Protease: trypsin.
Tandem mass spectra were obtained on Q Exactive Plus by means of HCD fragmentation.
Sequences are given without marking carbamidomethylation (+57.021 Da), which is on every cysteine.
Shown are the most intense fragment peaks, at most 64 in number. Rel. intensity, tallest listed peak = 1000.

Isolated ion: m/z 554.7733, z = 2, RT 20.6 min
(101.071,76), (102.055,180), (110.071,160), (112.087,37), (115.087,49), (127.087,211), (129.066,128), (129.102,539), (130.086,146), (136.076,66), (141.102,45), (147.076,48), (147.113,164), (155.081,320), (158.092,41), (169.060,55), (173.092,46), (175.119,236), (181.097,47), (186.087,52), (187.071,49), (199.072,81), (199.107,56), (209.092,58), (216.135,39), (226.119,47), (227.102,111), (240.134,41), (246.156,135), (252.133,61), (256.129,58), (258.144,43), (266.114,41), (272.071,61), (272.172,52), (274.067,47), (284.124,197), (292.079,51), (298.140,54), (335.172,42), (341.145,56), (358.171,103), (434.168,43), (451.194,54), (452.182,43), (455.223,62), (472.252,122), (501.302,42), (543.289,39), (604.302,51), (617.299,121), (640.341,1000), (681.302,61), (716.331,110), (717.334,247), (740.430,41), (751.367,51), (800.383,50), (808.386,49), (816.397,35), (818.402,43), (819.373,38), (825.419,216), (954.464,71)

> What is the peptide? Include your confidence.
GPEGQPAPEAR - 99%

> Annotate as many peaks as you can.
y1 (175.119), y2 (246.156), y4 (472.252), y5 (543.289), y6 (640.341), y8 (825.419), y9 (954.464), b2 (155.081), b3 (284.124), b4 (341.145), y1-NH3 (158.092), y3-NH3 (358.171), y4-NH3 (455.223), y7-NH3 (751.367), b3-H2O (266.114), b5-H2O (451.194), b5-NH3 (452.182), b8-H2O (716.331), a2 (127.087), a3 (256.129), internal-EG-H2O (169.060), internal-GQ (186.087), internal-EG (187.071), internal-PE-CO (199.107), internal-PE-H2O (209.092), internal-QP (226.119), internal-PE (227.102), internal-APE (298.140), imm. Q (101.071), imm. E (102.055), imm. R-NH3 (112.087)

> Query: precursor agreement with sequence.
The m/z calculates to 554.7727, so the error is +1.0 ppm.

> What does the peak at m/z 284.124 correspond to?
m/z 284.124 is b3: the first 3 residues (GPE), charge 1+.

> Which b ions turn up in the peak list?
b2, b3 and b4.